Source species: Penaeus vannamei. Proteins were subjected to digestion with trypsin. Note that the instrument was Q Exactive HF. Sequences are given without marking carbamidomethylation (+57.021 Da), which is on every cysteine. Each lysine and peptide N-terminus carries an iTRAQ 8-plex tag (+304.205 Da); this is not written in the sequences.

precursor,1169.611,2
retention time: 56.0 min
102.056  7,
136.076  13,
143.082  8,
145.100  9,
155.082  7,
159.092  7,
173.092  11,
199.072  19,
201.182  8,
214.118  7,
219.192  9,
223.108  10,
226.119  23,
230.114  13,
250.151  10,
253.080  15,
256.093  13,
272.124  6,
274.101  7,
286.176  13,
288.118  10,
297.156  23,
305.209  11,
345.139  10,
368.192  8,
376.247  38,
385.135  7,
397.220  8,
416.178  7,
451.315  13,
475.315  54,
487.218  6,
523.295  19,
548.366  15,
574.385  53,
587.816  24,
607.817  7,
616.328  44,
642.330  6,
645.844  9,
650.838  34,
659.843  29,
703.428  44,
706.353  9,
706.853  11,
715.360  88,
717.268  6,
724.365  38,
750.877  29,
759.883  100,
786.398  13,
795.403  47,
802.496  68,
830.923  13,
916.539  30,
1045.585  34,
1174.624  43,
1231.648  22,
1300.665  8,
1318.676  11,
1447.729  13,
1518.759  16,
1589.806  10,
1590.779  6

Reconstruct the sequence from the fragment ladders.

The uncharged mass of the precursor at m/z 1169.611 (2+) is 2337.207 Da.

b series, reading in from the N-terminus, initial value a proton (1.007):
b1 376.247: +375.240 = A with the terminal +304.21
b2 475.315: +99.068 = V
b3 574.385: +99.070 = V
b4 703.428: +129.043 = E
b5 802.496: +99.068 = V
b6 916.539: +114.043 = N
b7 1045.585: +129.046 = E
b8 1174.624: +129.039 = E
b9 1231.648: +57.024 = G
b10 1318.676: +87.028 = S
b11 1447.729: +129.053 = E
b12 1518.759: +71.030 = A
b13 1589.806: +71.047 = A
What remains between the final b ion and the whole peptide (MH+, less water)? 730.40 = a gap of unknown composition

Partial sequence: AVVEVNEEGSEAA{730.40}.

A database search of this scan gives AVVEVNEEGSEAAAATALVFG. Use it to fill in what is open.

AATALVFG weighs 730.401, for the gap of 730.40.
Peptide mass: 2337.201 Da (calculated).

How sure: 99%
Identified fragments:
- immonium E, 102.056
- internal AAA, 214.118
- y2, 223.108
- internal EGS-H2O, 256.093
- internal EAA, 272.124
- internal EGS, 274.101
- internal TAL, 286.176
- internal SEA, 288.118
- internal GSEA, 345.139
- b1, 376.247
- b2, 475.315
- b3, 574.385
- b4, 703.428
- b5, 802.496
- b6, 916.539
- b7, 1045.585
- b8, 1174.624
- b9, 1231.648
- b10-H2O, 1300.665
- b10, 1318.676
- b11, 1447.729
- b12, 1518.759
- b13, 1589.806